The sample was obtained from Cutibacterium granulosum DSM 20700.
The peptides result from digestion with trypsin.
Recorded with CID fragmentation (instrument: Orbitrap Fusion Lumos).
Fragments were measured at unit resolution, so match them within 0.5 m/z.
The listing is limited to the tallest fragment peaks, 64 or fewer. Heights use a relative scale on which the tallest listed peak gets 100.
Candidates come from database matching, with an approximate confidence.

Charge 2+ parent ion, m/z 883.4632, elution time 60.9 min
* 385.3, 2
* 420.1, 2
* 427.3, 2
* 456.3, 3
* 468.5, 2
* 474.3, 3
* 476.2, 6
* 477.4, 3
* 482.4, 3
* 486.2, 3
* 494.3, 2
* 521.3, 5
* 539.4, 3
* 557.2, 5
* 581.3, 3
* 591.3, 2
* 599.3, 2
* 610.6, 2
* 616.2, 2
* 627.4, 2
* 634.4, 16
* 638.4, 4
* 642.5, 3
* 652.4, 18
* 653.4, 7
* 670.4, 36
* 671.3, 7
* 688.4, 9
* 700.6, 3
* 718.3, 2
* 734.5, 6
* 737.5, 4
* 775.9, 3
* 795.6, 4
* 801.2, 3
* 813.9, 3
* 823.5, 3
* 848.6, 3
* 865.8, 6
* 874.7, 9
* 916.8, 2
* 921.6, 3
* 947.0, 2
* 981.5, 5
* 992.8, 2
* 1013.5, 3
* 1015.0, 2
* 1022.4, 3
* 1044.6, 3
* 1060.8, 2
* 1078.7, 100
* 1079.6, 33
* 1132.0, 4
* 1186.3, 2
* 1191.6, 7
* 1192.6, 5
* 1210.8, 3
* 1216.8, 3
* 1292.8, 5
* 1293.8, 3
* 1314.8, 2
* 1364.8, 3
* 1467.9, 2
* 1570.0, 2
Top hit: STTIATIPVGYADGFPR [fairly high]
PTMs: none; Molecular formula: C80H124N20O25; Calculated monoisotopic mass: 1764.9046 Da; Precursor mass error: +4.1 ppm; Bond coverage: 6 of 16; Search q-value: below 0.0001; Precursor neutral mass: 1764.912 Da
Peak assignments: 385.3 (b4-H2O), 456.3 (b5-H2O), 474.3 (b5), 476.2 (y4), 557.2 (b6-H2O), 591.3 (y5), 670.4 (b7-H2O), 671.3 (b7-H2O+i), 688.4 (b7), 874.7 (parent-H2O²⁺), 981.5 (y9), 1078.7 (y10), 1079.6 (y10+i), 1191.6 (y11), 1192.6 (y11+i), 1292.8 (y12), 1293.8 (y12+i)